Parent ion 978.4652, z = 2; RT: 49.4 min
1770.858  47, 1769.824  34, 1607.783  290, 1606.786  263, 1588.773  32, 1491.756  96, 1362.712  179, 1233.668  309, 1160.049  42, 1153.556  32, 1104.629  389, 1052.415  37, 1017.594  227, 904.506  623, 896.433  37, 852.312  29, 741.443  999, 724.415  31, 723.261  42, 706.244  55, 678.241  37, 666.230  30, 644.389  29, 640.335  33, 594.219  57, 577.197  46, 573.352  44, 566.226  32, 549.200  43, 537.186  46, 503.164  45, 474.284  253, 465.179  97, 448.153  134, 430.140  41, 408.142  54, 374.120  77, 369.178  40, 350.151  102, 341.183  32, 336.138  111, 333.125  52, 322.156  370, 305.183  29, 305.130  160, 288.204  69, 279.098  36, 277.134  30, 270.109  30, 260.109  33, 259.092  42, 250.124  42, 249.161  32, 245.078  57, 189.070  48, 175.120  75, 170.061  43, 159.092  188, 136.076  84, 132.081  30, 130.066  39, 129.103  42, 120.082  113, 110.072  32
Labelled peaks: y(1) at 175.120; y(2) at 288.204; y(3) at 474.284; y(4) at 573.352; y(5) at 644.389; y(6) at 741.443; y(7) at 904.506; y(8) at 1017.594; y(9) at 1104.629; y(10) at 1233.668; y(11) at 1362.712; y(12) at 1491.756; y(13) at 1606.786; b(2) at 350.151; b(3) at 465.179; b(4) at 594.219; b(5) at 723.261; b(6) at 852.312; b(8) at 1052.415; y(6)-NH3 at 724.415; y(13)-H2O at 1588.773; a(2) at 322.156; a(4) at 566.226; int(DE) at 245.078; int(EE) at 259.092; int(YD) at 279.098; int(DEE) at 374.120; int(YDE) at 408.142; int(DEEE) at 503.164; int(YDEE) at 537.186; imm Y at 136.076; imm W at 159.092; y(13) isotope at 1607.783
ID: WYDEEESLYPAVWLR [0.99]
Calculated monoisotopic mass: 1954.9101 Da | Backbone bonds with an ion: 13 of 14 | Species: Homo sapiens | Precursor neutral mass: 1954.916 Da | Order not shown by the fragments: W1-Y2

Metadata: The sample under study is from Homo sapiens. Fragmented using HCD.